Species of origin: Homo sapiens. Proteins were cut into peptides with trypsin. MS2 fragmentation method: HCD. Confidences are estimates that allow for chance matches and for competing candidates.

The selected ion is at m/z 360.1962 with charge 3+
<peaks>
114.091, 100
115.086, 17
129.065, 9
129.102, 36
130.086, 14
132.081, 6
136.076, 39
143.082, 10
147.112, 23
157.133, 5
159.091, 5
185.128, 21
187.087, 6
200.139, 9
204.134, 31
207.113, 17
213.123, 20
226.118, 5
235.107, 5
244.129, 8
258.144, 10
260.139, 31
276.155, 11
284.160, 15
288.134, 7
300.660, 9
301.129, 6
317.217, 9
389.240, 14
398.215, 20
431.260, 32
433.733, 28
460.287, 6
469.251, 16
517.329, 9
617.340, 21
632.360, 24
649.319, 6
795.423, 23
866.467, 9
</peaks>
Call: [+42.0106]-VAAYDKLEK
Estimated probability: 99%
Modifications: acetylation on the N-terminus | Elemental formula: C49H79N11O16 | Monoisotopic mass: 1077.5706 Da | Mass error: -3.6 ppm | Explained intensity: 71% | Cleavages seen: 8 of 8 | From protein: Myosin-9 (MYH9, P35579) | Protein positions: 1405-1413 | Species: Homo sapiens | Stretches of unproven order: none
Fragment annotation: 114.091 = a(1)+, 115.086 = internal AA-CO, 129.102 = y(1)-H2O+, 130.086 = y(1)-NH3+, 136.076 = imm. Y, 143.082 = internal AA, 147.112 = y(1)+, 185.128 = a(2)+, 207.113 = internal AY-CO, 213.123 = b(2)+, 235.107 = internal AY, 244.129 = internal DK, 258.144 = y(2)-H2O+, 276.155 = y(2)+, 284.160 = b(3)+, 389.240 = y(3)+, 398.215 = y(6)++, 433.733 = y(7)++, 469.251 = y(8)++, 517.329 = y(4)+, 632.360 = y(5)+, 795.423 = y(6)+, 866.467 = y(7)+